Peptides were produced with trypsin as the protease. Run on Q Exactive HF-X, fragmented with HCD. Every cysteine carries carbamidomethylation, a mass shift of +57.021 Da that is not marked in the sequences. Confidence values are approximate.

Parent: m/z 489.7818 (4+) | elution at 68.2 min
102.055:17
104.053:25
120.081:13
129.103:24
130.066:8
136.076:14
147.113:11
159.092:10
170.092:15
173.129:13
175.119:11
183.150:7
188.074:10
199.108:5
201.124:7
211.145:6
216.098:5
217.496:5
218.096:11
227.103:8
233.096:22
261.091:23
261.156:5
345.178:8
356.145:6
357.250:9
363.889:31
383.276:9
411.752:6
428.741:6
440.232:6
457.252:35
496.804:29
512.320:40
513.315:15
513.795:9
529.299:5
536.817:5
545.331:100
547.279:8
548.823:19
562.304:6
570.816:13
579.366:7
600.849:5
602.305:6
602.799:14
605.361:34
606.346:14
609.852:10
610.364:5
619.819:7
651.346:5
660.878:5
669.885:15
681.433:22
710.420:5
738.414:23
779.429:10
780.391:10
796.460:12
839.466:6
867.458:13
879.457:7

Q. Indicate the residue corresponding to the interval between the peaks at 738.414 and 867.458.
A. The gap equals 129.044 and corresponds to glutamate (E), which has a residue mass of 129.043.

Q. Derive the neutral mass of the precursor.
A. In daltons, 1955.098, from (m/z − 1.00728) × 4.

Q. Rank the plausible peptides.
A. RLLEPEEPGLSRPPLPR - 99%

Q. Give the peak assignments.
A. 175.12 (y1), 579.37 (y5), 411.75 (y7 2+), 496.80 (y9 2+), 545.33 (y10 2+), 363.89 (y10 3+), 609.85 (y11 2+), 383.28 (b3), 512.32 (b4), 738.41 (b6), 867.46 (b7), 536.82 (y10-NH3 2+), 600.85 (y11-H2O 2+), 710.42 (a6), 839.47 (a7), 356.15 (int EPE), 102.06 (imm E)

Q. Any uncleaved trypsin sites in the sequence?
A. 1 missed: after R1.

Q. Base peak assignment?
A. The ion y10 2+ gives the peak at m/z 545.331; it corresponds to the last 10 residues (PGLSRPPLPR), charge 2+.

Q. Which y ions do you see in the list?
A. y1, y5, y7, y9, y10 and y11.